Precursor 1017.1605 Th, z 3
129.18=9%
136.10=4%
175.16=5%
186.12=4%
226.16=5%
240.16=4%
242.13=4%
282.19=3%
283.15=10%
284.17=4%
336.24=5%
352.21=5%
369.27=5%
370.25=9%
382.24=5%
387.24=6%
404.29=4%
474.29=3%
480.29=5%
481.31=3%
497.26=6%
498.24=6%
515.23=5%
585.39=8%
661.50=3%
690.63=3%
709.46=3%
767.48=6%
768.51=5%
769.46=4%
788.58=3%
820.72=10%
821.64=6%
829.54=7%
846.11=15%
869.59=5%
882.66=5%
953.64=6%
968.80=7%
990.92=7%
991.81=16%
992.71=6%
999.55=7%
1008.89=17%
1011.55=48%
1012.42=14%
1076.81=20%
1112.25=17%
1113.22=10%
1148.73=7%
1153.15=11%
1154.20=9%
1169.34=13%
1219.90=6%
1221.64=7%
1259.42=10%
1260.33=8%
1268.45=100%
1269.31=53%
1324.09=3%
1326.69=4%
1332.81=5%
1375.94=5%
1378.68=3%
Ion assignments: imm(Y) (136.10), y1 (175.16), b2 (186.12), b3-H2O (282.19), b3-NH3 (283.15), b4-NH3 (370.25), b4 (387.24), y7++ (480.29), b5-H2O (497.26), b5-NH3 (498.24), b5 (515.23), b15++ (767.48), y22+++ or y6 (846.11), precursor-H2O+++ (1011.55), y18++ (1076.81), y19++ (1112.25), y20++ (1169.34), y21++ (1219.90), b12-H2O or y22-H2O++ (1259.42), y22++ (1268.45), y24++ (1375.94)
Proposed sequence: QGNSQPTNASEYNAAALMELLREKEER (confidence 99%)
Modifications: none
Molecular formula: C126H205N39O47S
Calculated mass: 3048.4571 Da
Share of listed intensity explained: 49%
Bond coverage: 11 of 26
Protein: Angiomotin (Amot, Q8VHG2)
Organism: Mus musculus
Observed mass: 3048.460 Da

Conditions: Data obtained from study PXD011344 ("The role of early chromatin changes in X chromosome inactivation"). Species sampled: Mus musculus. Recorded for this sample: strain: TX1072 female embryonic stem cell line or derived clone; material: embryonic stem cell nuclear extract; extract: anti-FLAG immunoprecipitation, on-bead digest. Digestion: trypsin. Which instrument and fragmentation? Orbitrap Fusion and HCD. MS2 resolution: low (0.5 m/z tolerance).